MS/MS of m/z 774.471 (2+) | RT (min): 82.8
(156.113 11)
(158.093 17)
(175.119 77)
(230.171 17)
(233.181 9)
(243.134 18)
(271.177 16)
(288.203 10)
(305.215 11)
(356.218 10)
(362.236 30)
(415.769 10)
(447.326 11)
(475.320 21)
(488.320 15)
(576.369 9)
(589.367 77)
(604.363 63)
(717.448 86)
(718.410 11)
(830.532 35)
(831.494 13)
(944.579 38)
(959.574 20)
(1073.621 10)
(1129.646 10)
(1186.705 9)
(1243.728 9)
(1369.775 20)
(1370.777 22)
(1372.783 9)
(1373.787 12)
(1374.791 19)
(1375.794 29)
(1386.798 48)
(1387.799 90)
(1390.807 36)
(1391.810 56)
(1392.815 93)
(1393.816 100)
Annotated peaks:
158.093	y1-NH3
175.119	y1
243.134	int(LE)
271.177	y2-NH3
288.203	y2
305.215	whole tag
356.218	int(LEL)
362.236	b1
447.326	a2
475.320	b2
488.320	y4
576.369	a3
589.367	y5
604.363	b3
717.448	b4
718.410	y6
830.532	b5
831.494	y7
944.579	y8
959.574	b6
1073.621	y9
1129.646	b8-H2O
1186.705	y10
Putative peptide: (tmtpro)-GLELLETSLLR
Match probability: 99%
Modifications: a TMTpro tag on the N-terminus
Elemental formula: C63[13C]7H123N15[15N]2O21
Theoretical neutral mass: 1546.9255 Da
Cleavages seen: 9 of 10
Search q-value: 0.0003
Species: Rattus norvegicus
Precursor neutral mass: 1546.927 Da

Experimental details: The sample material stems from Rattus norvegicus. Recorded for this sample: material: whole brain. The protein sample was treated with trypsin for digestion. Instrument and fragmentation method: Orbitrap Fusion, HCD.